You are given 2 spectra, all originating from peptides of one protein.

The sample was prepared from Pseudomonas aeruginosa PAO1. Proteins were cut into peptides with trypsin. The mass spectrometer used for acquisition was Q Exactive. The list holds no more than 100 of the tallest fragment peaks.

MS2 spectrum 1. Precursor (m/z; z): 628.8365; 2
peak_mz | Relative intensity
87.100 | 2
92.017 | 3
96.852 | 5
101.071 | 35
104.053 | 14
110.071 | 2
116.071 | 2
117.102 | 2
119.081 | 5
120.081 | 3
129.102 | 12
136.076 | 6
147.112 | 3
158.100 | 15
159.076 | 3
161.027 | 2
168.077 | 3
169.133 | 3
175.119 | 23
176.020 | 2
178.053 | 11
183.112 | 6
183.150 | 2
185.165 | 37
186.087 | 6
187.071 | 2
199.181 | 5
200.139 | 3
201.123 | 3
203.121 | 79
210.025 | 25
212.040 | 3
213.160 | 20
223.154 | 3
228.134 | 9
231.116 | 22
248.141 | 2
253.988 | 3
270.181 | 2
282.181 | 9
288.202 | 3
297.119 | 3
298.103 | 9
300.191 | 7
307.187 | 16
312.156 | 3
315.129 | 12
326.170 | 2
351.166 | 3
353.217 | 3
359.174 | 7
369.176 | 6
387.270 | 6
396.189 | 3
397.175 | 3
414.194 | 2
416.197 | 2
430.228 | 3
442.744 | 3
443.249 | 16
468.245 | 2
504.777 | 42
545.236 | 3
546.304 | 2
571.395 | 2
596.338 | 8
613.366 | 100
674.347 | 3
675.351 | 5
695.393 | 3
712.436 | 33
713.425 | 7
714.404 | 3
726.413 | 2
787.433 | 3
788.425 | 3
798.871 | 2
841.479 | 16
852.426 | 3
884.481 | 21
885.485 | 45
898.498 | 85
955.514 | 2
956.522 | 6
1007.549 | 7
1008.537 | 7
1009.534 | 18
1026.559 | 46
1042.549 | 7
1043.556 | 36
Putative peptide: MVQGEVPEVLR
Reliability: 0.99
Annotated peaks:
m/z 613.366: y5
m/z 898.498: y8
m/z 203.121: a2
m/z 1026.559: y9
m/z 504.777: y9-18(2+)
m/z 101.071: immonium Q
m/z 712.436: y6
m/z 175.119: y1
m/z 231.116: b2
m/z 1009.534: y9-17
m/z 841.479: y7
m/z 307.187: y5(2+)
m/z 104.053: immonium M
m/z 315.129: QGE internal
m/z 228.134: VQ internal
m/z 596.338: y5-17
m/z 359.174: b3
m/z 1008.537: y9-18
m/z 186.087: QG internal
m/z 387.270: y3
m/z 545.236: b5
m/z 159.076: GE-28 internal
m/z 297.119: QGE-18 internal
m/z 288.202: y2
m/z 200.139: VQ-28 internal
m/z 416.197: b4
m/z 187.071: GE internal
m/z 326.170: EVP internal
Likely interfering peptide: VLSAPIEQIER [z=2] - b2 213.160, b3 300.191, y5 674.347, y6 787.433, y7 884.481, y8 955.514, y9 1042.549

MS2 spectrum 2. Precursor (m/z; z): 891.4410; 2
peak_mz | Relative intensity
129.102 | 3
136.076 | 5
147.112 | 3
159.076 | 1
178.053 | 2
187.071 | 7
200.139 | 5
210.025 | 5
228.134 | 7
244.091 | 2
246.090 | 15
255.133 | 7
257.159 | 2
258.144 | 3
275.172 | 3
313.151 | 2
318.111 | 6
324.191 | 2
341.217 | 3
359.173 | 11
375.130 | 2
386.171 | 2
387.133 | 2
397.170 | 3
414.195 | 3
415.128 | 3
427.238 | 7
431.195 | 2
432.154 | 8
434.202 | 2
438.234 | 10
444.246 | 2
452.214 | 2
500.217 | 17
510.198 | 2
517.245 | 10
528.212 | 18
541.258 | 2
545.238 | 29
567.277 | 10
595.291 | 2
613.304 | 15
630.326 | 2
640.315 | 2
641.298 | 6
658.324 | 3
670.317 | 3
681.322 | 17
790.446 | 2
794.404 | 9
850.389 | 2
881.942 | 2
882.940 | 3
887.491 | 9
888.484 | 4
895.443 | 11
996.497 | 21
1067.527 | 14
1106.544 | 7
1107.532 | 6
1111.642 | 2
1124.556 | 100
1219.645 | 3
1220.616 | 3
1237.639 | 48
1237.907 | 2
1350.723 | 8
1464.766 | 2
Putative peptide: GEMNLIGATTLNEYQK
Reliability: 0.99
Annotated peaks:
m/z 1124.556: y10
m/z 1237.639: y11
m/z 545.238: b5
m/z 996.497: y8
m/z 528.212: b5-17
m/z 681.322: y5
m/z 246.090: MN internal
m/z 1067.527: y9
m/z 895.443: y7
m/z 359.173: MNL internal
m/z 438.234: y3
m/z 517.245: a5
m/z 567.277: y4
m/z 794.404: y6
m/z 432.154: b4
m/z 1350.723: y12
m/z 228.134: NL internal
m/z 1106.544: y10-18
m/z 187.071: b2
m/z 318.111: b3
m/z 641.298: b6-17
m/z 1107.532: y10-17
m/z 200.139: NL-28 internal
m/z 136.076: immonium Y
m/z 275.172: y2
m/z 1220.616: y11-17
m/z 147.112: y1
m/z 658.324: b6
m/z 341.217: NLI internal
m/z 415.128: b4-17
m/z 129.102: y1-18
m/z 258.144: y2-17
m/z 257.159: y2-18
m/z 630.326: a6
m/z 640.315: b6-18
m/z 1464.766: y13
m/z 375.130: EMN internal
m/z 244.091: NE internal
m/z 159.076: a2

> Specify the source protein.
Probable ClpA/B protease ATP binding subunit (PA0459, Q9I659).

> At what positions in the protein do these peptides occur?
MVQGEVPEVLR (224-234), GEMNLIGATTLNEYQK (309-324).

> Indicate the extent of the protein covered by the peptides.
Coverage: 27 of 850 residues, 3%.